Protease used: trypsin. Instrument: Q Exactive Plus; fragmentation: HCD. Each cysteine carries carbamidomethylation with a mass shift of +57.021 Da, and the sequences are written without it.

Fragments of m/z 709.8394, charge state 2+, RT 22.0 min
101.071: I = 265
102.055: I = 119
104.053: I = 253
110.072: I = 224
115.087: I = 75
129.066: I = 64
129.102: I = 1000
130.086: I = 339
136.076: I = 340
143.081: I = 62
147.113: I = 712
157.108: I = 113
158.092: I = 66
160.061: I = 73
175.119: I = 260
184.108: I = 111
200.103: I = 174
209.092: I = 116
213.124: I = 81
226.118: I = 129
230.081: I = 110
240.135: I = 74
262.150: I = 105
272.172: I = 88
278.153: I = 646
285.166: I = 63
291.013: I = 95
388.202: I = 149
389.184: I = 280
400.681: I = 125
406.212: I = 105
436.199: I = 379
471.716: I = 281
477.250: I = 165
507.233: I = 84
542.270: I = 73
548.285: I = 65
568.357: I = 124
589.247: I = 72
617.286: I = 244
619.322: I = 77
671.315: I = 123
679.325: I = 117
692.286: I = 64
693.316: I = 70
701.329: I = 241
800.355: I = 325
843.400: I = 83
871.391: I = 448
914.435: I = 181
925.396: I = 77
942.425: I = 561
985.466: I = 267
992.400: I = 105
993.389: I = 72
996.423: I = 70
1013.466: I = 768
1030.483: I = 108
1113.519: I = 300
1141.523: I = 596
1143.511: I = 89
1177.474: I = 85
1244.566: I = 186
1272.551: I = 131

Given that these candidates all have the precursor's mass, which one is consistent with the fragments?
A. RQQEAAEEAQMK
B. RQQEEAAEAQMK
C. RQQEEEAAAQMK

Result: C, RQQEEEAAAQMK.

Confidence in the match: secure, 99%
Marked peaks:
| m/z | ion |
|---|---|
| 147.113 | y_1 |
| 278.153 | y_2 |
| 406.212 | y_3 |
| 477.250 | y_4 |
| 548.285 | y_5 |
| 619.322 | y_6 |
| 285.166 | b_2 |
| 542.270 | b_4 |
| 671.315 | b_5 |
| 800.355 | b_6 |
| 400.681 | b_6++ |
| 871.391 | b_7 |
| 436.199 | b_7++ |
| 942.425 | b_8 |
| 471.716 | b_8++ |
| 1013.466 | b_9 |
| 507.233 | b_9++ |
| 1141.523 | b_10 |
| 1272.551 | b_11 |
| 129.102 | y_1-H2O |
| 130.086 | y_1-NH3 |
| 388.202 | y_3-H2O |
| 389.184 | y_3-NH3 |
| 1244.566 | y_11-H2O |
| 925.396 | b_8-NH3 |
| 843.400 | a_7 |
| 914.435 | a_8 |
| 985.466 | a_9 |
| 701.329 | prec-NH3++ |
| 115.087 | AA-CO internal |
| 143.081 | AA internal |
| 200.103 | AQ internal |
| 101.071 | Q immonium |
| 102.055 | E immonium |
| 104.053 | M immonium |